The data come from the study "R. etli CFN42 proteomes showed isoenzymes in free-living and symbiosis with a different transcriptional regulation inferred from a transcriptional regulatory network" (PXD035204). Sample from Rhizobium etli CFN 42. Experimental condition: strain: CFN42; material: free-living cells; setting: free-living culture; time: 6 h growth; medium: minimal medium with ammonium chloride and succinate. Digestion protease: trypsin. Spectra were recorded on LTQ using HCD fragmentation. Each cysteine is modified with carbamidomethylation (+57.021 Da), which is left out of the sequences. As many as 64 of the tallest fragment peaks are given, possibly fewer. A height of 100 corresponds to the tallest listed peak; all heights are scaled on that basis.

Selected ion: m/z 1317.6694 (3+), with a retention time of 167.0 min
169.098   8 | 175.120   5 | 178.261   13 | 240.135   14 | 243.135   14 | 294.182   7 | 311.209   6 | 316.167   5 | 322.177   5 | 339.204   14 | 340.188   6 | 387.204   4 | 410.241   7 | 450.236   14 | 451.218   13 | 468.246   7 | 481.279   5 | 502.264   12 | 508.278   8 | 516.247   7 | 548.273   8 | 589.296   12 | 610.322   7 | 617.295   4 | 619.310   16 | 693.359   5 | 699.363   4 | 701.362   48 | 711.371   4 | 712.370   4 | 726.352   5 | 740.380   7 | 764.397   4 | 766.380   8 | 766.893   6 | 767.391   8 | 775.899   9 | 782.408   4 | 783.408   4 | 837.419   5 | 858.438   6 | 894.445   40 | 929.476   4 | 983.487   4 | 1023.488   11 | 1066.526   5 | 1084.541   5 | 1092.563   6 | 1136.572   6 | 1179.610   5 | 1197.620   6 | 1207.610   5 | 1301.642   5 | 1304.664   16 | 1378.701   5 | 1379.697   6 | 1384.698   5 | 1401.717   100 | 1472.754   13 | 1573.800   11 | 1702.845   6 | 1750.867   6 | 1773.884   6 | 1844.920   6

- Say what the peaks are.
  y1: 175.12
y4: 502.26
y5: 589.30
y6: 726.35
y8: 894.45
y9: 1023.49
y10: 1136.57
y11: 1207.61
y12: 1304.66
y13: 1401.72
y13^2: 701.36
y14: 1472.75
y15: 1573.80
y16: 1702.85
y17: 1773.88
y18: 1844.92
b3: 339.20
b4: 468.25
b7: 783.41
b9: 983.49
b10: 1084.54
b11: 1197.62
y3-H2O: 387.20
y13-NH3: 1384.70
b3-NH3: 322.18
b4-H2O: 450.24
b4-NH3: 451.22
b5-NH3: 548.27
b6-NH3: 619.31
b7-NH3: 766.38
b8-NH3: 837.42
b10-H2O: 1066.53
b11-H2O: 1179.61
b13-H2O: 1378.70
b13-NH3: 1379.70
b17-H2O: 1750.87
a3: 311.21
internal-PA: 169.10
internal-PAA: 240.14
internal-LE: 243.14
internal-PAF: 316.17
internal-PLE: 340.19
internal-PAAVA: 410.24
internal-PAAVAA: 481.28
internal-PLEPA: 508.28
internal-PAFAE: 516.25
internal-PAFAET: 617.30

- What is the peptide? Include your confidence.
  QPLEPAFAETLQATAAEPAAVAAETAPPALEPAHSPTER
Confidence: confident, 99%

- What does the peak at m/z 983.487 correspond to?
  m/z 983.487 is labelled b9, which refers to the first 9 residues (QPLEPAFAE), charge 1+.